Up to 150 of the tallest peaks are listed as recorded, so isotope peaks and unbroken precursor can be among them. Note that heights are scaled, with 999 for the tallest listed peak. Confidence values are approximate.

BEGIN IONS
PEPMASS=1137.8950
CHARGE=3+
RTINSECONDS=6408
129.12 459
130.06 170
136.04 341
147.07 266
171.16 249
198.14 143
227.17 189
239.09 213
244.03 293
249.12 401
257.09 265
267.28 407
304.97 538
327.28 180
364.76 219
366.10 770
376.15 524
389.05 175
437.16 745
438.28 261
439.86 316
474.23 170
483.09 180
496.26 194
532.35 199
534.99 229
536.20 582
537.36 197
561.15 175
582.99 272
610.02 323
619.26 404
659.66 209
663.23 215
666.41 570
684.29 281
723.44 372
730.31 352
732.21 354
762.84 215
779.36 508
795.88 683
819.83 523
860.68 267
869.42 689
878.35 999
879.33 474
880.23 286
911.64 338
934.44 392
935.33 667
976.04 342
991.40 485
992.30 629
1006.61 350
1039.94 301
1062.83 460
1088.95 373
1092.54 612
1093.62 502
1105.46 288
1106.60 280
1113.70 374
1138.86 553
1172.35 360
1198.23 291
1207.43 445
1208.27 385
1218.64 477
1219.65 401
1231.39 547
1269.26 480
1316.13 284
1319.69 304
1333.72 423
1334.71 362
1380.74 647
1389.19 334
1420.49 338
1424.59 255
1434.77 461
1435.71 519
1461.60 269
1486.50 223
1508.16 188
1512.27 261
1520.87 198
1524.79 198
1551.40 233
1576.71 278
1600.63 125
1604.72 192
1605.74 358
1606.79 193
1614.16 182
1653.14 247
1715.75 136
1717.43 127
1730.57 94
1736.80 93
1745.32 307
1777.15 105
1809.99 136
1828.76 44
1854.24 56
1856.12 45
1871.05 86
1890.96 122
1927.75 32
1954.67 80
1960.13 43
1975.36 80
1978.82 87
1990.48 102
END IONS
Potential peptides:
* (+42.01)-SHVAVENVLNLDQQFAGLDLNSADAESGVAGTK, probability 99%
Modifications: acetylation on the N-terminus; Theoretical neutral mass: 3410.6590 Da; Precursor error: +1.2 ppm; Measured neutral mass: 3410.663 Da; Stretches of unproven order: S1-V3, E6-N7, G17-L18, L20-N21, S22-A23, D24-E26, G28-V29, A30-T32
Matched peaks: 878.35 b8, 366.10 b3, 437.16 b4, 869.42 b15(2+), 795.88 b14(2+), 1092.54 y12, 536.20 b5, 376.15 y4, 779.36 b7, 1093.62 y12 M+1, 991.40 b9, 1218.64 b11, 879.33 b8 M+1, 1434.77 y15, 129.12 y1-H2O, 1333.72 b12, 619.26 y7, 1219.65 b11 M+1, 934.44 y10, 1334.71 b12 M+1, 976.04 y20(2+), 911.64 y19(2+), 610.02 b11(2+), 439.86 b8(2+), 1319.69 y14, 1039.94 y21(2+), 1105.46 b10, 1461.60 b13, 147.07 y1, 438.28 b4 M+1, 239.09 a2, 532.35 y6, 537.36 b5 M+1, 496.26 b9(2+), 1604.72 y17, 1736.80 b15, 1960.13 b18-H2O

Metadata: Taxonomy: Xenopus laevis. Sample conditions: material: egg extract; extract: biotinylated H3.3 N-terminal tail peptide pull-down, streptavidin beads. The protein sample was treated with trypsin for digestion. Instrument: Orbitrap Fusion; fragmentation: HCD. Fragment masses are of low resolution, good to about 0.5 m/z.